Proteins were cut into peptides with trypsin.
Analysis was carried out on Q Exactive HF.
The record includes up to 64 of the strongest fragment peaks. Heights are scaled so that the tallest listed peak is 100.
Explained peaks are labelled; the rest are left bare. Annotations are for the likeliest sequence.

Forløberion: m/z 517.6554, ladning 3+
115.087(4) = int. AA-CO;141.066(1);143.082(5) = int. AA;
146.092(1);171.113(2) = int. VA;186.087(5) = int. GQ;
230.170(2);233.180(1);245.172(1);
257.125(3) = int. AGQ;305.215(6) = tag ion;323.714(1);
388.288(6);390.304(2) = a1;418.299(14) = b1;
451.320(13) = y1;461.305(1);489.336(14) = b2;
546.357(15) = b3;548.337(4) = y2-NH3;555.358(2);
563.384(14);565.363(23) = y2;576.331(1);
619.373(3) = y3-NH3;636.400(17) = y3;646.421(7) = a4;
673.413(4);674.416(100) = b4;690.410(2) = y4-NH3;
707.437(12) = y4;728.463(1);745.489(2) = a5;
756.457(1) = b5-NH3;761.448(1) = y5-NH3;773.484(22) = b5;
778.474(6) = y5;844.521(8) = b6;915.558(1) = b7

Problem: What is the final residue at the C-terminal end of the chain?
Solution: Lysine, K.

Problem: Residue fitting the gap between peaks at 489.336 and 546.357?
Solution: Observed 57.021, residue mass 57.021, matched to glycine (G).

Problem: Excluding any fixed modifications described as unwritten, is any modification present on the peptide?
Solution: Yes. To report: a TMTpro tag on the N-terminus and a TMTpro tag on K10.

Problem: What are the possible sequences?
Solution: (tmtpro)-IAGQVAAANK(tmtpro), 99%

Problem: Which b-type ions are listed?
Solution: b1, b2, b3, b4, b5, b6 and b7.

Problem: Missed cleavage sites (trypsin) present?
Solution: Missed cleavages: none.

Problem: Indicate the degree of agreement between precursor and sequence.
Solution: The computed m/z is 517.6552; the error is therefore +0.4 ppm.